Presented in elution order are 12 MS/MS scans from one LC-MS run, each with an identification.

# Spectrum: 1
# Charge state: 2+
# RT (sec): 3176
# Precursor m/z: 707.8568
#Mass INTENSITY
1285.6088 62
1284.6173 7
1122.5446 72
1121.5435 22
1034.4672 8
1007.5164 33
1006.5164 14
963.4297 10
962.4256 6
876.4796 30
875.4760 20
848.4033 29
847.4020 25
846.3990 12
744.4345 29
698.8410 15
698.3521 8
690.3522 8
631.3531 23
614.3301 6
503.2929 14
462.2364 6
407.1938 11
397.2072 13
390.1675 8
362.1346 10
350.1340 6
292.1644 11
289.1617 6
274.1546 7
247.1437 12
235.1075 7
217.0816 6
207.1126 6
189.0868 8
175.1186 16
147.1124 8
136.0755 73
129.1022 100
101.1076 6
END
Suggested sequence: KYDMMIQTINR picked at isotope +2 (very high)
Peaks accounted for: imm. Y 136.0755, y9 isotope 1122.5446, y8 isotope 1007.5164, y7 isotope 876.4796, y6 744.4345, y5 631.3531, y9 1121.5435, y7 875.4760, y1 175.1186, y4 503.2929, y8 1006.5164, b3 407.1938, b2 292.1644, b3-NH3 390.1675, y10 1284.6173, b2-H2O 274.1546, y5-NH3 614.3301, a1 101.1076, y2 289.1617

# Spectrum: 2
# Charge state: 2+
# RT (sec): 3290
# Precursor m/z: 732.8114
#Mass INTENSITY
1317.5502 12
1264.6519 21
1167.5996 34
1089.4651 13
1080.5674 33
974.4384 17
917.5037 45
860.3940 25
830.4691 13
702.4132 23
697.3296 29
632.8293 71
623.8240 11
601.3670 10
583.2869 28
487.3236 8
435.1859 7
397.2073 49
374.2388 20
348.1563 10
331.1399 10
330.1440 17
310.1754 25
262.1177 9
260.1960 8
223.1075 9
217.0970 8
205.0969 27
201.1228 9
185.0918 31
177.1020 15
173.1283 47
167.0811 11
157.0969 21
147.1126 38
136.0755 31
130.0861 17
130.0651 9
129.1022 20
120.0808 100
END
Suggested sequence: FGGNN[Deamidated]NYNWSYK (high)
Peaks accounted for: imm. F 120.0808, y3 397.2073, y1 147.1126, imm. Y 136.0755, y5 697.3296, y4 583.2869, b2 205.0969, y2 310.1754, y6 860.3940, y1-H2O 129.1022, y1-NH3 130.0861, y7 974.4384, a2 177.1020, y8 1089.4651, y11 1317.5502, b3 262.1177

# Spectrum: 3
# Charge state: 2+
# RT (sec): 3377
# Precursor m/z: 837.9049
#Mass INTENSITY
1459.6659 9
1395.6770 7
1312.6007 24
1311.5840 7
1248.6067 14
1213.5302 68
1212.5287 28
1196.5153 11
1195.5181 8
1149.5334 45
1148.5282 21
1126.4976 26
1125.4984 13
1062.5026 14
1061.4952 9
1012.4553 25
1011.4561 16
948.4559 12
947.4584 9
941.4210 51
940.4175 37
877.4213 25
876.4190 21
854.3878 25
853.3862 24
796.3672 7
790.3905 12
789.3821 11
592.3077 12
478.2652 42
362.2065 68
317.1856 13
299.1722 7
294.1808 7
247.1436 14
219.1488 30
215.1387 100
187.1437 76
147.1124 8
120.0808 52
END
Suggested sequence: TLFVSNASGGM[Oxidation]NPSFK picked at isotope +2 (very high)
Peaks accounted for: b2 215.1387, a2 187.1437, y12 isotope 1213.5302, b3 362.2065, imm. F 120.0808, y9 isotope 941.4210, y12-CH4SO isotope 1149.5334, y4 478.2652, y9 940.4175, internal FV-CO 219.1488, y12 1212.5287, y11 isotope 1126.4976, y9-CH4SO isotope 877.4213, y8 isotope 854.3878, y10 isotope 1012.4553, y8 853.3862, y9-CH4SO 876.4190, y12-CH4SO 1148.5282, y10 1011.4561, internal FV 247.1436, y11-CH4SO isotope 1062.5026, y11 1125.4984, y5 592.3077, y10-CH4SO isotope 948.4559, y8-CH4SO isotope 790.3905, y8-CH4SO 789.3821, y11-CH4SO 1061.4952, y10-CH4SO 947.4584, y1 147.1124, y7 796.3672, y2 294.1808

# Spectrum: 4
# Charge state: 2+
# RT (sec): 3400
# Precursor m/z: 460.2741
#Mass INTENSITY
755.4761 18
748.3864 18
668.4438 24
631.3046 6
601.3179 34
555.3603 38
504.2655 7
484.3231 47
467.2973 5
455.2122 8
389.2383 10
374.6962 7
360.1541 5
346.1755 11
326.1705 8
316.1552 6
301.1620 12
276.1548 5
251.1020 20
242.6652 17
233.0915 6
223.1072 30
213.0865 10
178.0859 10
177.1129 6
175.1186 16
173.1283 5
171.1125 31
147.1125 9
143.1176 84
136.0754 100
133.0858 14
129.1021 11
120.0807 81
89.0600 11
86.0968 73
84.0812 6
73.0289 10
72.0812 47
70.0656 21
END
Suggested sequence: YSIAPVLR picked at isotope +1 (very high)
Peaks accounted for: imm. Y 136.0754, imm. L/I 86.0968, imm. V 72.0812, y4 484.3231, y5 555.3603, a2 223.1072, y6 668.4438, imm. P 70.0656, b2 251.1020, y7 755.4761, y4^2+ 242.6652, y1 175.1186, b3-H2O 346.1755, b2-H2O 233.0915, y4-NH3 467.2973

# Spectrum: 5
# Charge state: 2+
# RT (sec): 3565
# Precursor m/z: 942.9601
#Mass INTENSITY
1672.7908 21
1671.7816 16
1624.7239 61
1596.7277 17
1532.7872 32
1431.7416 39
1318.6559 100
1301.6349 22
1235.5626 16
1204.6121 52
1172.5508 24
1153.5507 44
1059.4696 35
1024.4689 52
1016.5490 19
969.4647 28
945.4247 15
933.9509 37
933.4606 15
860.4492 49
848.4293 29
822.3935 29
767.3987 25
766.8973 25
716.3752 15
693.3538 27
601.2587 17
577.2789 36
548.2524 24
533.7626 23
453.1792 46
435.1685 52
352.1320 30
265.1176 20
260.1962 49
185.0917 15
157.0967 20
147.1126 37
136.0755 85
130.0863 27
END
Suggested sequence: GMYTINGMRPGGPYEIK picked at isotope +1 (very high)
Peaks accounted for: y12 1318.6559, imm. Y 136.0755, b15 1624.7239, b4-H2O 435.1685, b9 1024.4689, y11 1204.6121, y2 260.1962, y8 860.4492, b4 453.1792, y13 1431.7416, precursor-NH3^2+ 933.9509, y1 147.1126, y14 1532.7872, b3 352.1320, y15^2+ 848.4293, y1-NH3 130.0863, y14^2+ isotope 767.3987, y14^2+ 766.8973, b5-H2O 548.2524, y12-NH3 1301.6349, internal YT 265.1176, y9 1016.5490, a15 1596.7277, internal PGGPYE 601.2587, b12 1235.5626, y13^2+ 716.3752, precursor-H2O^2+ 933.4606

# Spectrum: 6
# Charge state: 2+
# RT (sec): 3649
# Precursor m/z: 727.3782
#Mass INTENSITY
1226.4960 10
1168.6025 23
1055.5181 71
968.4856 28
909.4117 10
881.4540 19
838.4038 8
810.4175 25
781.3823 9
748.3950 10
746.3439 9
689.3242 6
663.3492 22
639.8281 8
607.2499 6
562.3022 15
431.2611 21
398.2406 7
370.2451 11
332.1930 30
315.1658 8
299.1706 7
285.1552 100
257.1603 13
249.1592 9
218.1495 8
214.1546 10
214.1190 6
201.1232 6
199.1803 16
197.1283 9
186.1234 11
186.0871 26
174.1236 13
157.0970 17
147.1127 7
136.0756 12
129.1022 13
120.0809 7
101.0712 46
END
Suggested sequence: VGQISSAFTMVNAK picked at isotope +1 (very high)
Peaks accounted for: b3 285.1552, y10 1055.5181, imm. Q 101.0712, y3 332.1930, y9 968.4856, internal GQ 186.0871, y7 810.4175, y11 1168.6025, y6 663.3492, y4 431.2611, y8 881.4540, b2 157.0970, y5 562.3022, a3 257.1603, a2 129.1022, internal VN-CO 186.1234, a4 370.2451, y12-H2O^2+ 639.8281, y2 218.1495, y3-NH3 315.1658, y1 147.1127, b4 398.2406, imm. F 120.0809, internal GQI 299.1706, internal VN 214.1190, y2-NH3 201.1232

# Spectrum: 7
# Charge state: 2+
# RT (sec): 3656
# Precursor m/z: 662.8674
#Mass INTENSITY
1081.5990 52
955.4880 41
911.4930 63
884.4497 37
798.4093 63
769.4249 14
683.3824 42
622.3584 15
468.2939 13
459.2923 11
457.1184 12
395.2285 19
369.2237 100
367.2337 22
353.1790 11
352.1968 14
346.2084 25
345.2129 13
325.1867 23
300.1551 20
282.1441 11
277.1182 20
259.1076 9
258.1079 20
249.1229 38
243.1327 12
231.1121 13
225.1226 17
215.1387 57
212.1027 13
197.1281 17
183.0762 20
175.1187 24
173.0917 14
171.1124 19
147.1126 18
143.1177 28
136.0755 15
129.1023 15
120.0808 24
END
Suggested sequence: EIGLLDSQVPPR picked at isotope +1 (very high)
Peaks accounted for: y3 369.2237, y7 798.4093, y8 911.4930, a2 215.1387, y10 1081.5990, y6 683.3824, internal IG-CO 143.1177, y1 175.1187, internal QVP 325.1867, b3 300.1551, b4-H2O 395.2285, internal IG 171.1124, b2-H2O 225.1226, internal VP 197.1281, y3-NH3 352.1968, y4 468.2939, b2 243.1327, b3-H2O 282.1441

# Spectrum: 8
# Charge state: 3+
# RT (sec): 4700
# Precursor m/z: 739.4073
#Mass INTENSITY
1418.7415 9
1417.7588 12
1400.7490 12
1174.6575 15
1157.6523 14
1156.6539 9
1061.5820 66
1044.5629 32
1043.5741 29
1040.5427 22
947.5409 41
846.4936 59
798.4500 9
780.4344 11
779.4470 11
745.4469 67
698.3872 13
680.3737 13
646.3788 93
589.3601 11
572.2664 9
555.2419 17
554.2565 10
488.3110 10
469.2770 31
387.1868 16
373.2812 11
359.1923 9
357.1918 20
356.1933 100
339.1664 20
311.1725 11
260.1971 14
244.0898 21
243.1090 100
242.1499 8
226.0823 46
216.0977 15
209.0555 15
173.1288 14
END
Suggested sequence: NQLIQTVNELNTTVGTDIIK picked at isotope +2 (very high)
Peaks accounted for: b2 243.1090, b3 356.1933, y6 646.3788, y7 745.4469, y10 1061.5820, y8 846.4936, b2-NH3 226.0823, y9 947.5409, y10-NH3 1044.5629, b4 469.2770, y10-H2O 1043.5741, b9 1040.5427, b3-NH3 339.1664, internal GTDI 387.1868, internal NT 216.0977, y2 260.1971, y11-NH3 1157.6523, b6 698.3872, b6-H2O 680.3737, y13 1417.7588, y5 589.3601, y3 373.2812, b7-H2O 779.4470, y4 488.3110, y11-H2O 1156.6539, internal TTVG 359.1923, internal QL 242.1499

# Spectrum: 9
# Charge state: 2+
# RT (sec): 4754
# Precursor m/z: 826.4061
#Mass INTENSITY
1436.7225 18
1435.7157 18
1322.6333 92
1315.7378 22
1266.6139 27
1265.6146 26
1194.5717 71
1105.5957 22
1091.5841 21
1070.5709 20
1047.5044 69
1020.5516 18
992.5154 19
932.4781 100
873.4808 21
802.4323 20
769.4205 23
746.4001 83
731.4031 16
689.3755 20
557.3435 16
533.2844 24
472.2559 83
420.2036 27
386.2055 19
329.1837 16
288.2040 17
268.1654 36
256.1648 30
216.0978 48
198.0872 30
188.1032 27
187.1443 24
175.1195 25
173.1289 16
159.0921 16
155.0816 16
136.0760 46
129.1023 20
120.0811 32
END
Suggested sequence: NTLGAFDWGGVIMNR picked at isotope +1 (very high)
Peaks accounted for: y8 932.4781, y12 1322.6333, y7 746.4001, y10 1194.5717, y9 1047.5044, b2 216.0978, imm. F 120.0811, b2-H2O 198.0872, y11 isotope 1266.6139, y3 420.2036, a2 188.1032, y11 1265.6146, y1 175.1195, y4 533.2844, y6 689.3755, b4 386.2055, y13 isotope 1436.7225, y13 1435.7157, imm. W 159.0921, b3 329.1837

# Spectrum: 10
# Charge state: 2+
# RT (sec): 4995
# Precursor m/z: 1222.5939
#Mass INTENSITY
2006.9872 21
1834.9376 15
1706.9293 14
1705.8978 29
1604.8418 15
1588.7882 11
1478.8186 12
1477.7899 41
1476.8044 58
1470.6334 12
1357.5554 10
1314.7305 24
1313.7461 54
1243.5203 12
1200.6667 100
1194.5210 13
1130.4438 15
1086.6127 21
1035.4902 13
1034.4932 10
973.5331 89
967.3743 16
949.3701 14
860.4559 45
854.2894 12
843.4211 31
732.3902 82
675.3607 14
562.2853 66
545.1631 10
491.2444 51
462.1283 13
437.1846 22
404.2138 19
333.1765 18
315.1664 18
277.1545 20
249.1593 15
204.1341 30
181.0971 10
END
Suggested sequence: LYC[Carbamidomethyl]N[Deamidated]GETQYINILQGLASAEGK picked at isotope +1 (high)
Peaks accounted for: y12 1200.6667, y10 973.5331, y8 732.3902, y6 562.2853, y14 1476.8044, y13 1313.7461, y5 491.2444, y9 860.4559, y9-NH3 843.4211, y2 204.1341, y16 1705.8978, b3 437.1846, y11 1086.6127, y19 2006.9872, b2 277.1545, y4 404.2138, y3 333.1765, y3-H2O 315.1664, b8 967.3743, a2 249.1593, y15 1604.8418, b9 1130.4438, y17 1834.9376, y7 675.3607, b8-H2O 949.3701, internal C[Carbamidomethyl]N[Deamidated]GE 462.1283, b10 1243.5203, b12 1470.6334, b11 1357.5554

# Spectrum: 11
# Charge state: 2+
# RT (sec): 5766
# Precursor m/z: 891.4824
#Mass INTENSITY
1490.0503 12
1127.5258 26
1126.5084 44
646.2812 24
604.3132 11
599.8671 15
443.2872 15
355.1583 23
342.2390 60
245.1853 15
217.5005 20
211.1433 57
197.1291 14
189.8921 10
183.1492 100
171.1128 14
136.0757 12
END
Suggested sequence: VPAADYQFSFVLTPIL picked at isotope +1 (high)
Peaks accounted for: y3 342.2390, b10 1126.5084, internal PAADYQ 646.2812, internal PAAD 355.1583, y4 443.2872, y2 245.1853, b2 197.1291, imm. Y 136.0757

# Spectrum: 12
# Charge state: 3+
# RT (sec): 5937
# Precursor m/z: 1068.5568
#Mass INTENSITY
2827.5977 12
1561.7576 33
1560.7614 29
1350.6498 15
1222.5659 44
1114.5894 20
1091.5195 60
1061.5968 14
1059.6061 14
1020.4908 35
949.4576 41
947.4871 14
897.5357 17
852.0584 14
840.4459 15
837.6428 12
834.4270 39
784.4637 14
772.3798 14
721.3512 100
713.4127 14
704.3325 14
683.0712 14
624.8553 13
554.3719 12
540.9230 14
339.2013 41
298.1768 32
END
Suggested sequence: TTLVGQLALYVTMYSPLQMAADLPENYAK picked at isotope +2 (high)
Peaks accounted for: y6 721.3512, y10 1091.5195, y11 1222.5659, y8 949.4576, internal PLQ 339.2013, y7 834.4270, y9 1020.4908, y14 isotope 1561.7576, b3-H2O 298.1768, y14 1560.7614, b9 897.5357, b7 713.4127, y14-NH3^2+ 772.3798

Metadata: The specimen is from Segatella baroniae B14. Conditions of this sample: strain: B14; material: cells; medium: M2-B. Digestion was done with trypsin. Acquired on Q Exactive HF with HCD.